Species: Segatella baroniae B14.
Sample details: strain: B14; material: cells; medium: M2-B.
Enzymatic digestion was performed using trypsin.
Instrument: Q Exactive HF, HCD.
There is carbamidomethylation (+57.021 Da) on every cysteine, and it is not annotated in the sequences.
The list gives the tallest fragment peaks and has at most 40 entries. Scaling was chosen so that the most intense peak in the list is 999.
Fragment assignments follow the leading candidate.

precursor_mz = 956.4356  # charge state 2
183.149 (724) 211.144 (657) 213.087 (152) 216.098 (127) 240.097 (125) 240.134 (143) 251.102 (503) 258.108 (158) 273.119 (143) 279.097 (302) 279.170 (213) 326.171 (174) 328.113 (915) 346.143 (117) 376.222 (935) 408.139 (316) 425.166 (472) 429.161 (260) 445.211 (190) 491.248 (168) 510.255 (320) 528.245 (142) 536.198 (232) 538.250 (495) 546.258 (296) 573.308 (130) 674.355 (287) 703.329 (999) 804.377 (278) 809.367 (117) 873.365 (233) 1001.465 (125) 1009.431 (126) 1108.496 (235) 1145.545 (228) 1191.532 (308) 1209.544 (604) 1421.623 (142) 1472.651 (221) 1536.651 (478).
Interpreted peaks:
y(2)	279.17
y(3)	376.22
y(4)	491.25
y(6)	703.33
y(7)	804.38
b(2)	279.10
b(3)	408.14
b(4)	536.20
b(8)	1009.43
b(9)	1108.50
b(10)	1209.54
b(12)	1421.62
b(13)	1536.65
b(10)-CH4SO	1145.55
b(10)-H2O	1191.53
b(13)-CH4SO	1472.65
a(2)	251.10
internal PL-CO	183.15
internal PL	211.14
internal PD	213.09
internal EQ-H2O	240.10
internal EQ	258.11
internal DPL	326.17
internal PDD	328.11
internal PTM[+15.9949]	346.14
internal PDDP	425.17
internal TPDD	429.16
internal PTM[+15.9949]V	445.21
internal PDDPL	538.25
internal PTM[+15.9949]VT	546.26
Suggested sequence: DYEQKPTM[+15.9949]VTPDDPLF
Probability correct: 95%
Alternative assignments: none
Mass error: -2.2 ppm; Matched intensity: 86%; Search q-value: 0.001; Source protein: Aminopeptidase (pepC, D8DUW6); Neutral mass: 1910.857 Da; Peptide ends: one end was not made by the enzyme; Residues the ladder does not order: D1-Y2, K5-M8, P11-D12, L15-F16